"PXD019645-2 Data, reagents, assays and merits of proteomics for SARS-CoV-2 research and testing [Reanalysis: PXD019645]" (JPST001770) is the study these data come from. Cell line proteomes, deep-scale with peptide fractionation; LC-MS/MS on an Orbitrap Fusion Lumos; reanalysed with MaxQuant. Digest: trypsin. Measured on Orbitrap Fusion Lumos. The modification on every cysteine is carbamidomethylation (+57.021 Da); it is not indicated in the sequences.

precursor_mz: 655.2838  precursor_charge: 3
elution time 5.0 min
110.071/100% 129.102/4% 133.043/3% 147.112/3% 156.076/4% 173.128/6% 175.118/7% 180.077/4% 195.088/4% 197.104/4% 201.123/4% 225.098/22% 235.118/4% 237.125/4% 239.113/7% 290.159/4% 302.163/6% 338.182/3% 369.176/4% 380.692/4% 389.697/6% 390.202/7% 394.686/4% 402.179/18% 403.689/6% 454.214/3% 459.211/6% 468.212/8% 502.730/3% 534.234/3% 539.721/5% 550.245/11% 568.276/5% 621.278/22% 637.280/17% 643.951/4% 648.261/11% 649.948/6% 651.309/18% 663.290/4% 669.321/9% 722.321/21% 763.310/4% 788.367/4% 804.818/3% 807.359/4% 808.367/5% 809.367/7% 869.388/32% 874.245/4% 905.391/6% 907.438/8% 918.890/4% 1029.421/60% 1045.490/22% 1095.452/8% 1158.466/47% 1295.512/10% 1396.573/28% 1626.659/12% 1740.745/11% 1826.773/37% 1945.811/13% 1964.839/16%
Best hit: HSITETHECFTACSQR
Match confidence: very strong
Mods: only the fixed ones | Chemical formula: C79H122N26O29S2 | Calculated monoisotopic mass: 1962.8312 Da | Precursor error: -0.9 ppm | Share of listed intensity explained: 72% | Cleavages seen: 14 of 15 | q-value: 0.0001 | Precursor neutral mass: 1962.830 Da | Order not fixed by the main ion series: S14-Q15
Annotation: 110.071 immonium H, 1029.421 y8, 1158.466 y9, 1826.773 y15, 869.388 y7, 1396.573 y11, 225.098 b2, 621.278 y5, 722.321 y6, 651.309 b6-18, 1626.659 y13, 648.261 y10^2+, 550.245 y4, 1295.512 y10, 669.321 b6, 1095.452 b9, 468.212 b8^2+, 239.113 int(TH), 175.118 y1, 390.202 y3, 905.391 y15-17^2+, 459.211 b8-18^2+, 173.128 int(SI-28), 403.689 b7^2+, 568.276 b5, 663.290 b11-18^2+, 394.686 b7-18^2+, 788.367 b7-18, 197.104 a2, 201.123 int(SI), 763.310 y12^2+, 133.043 immonium C(cam), 804.818 y13-18^2+, 338.182 b3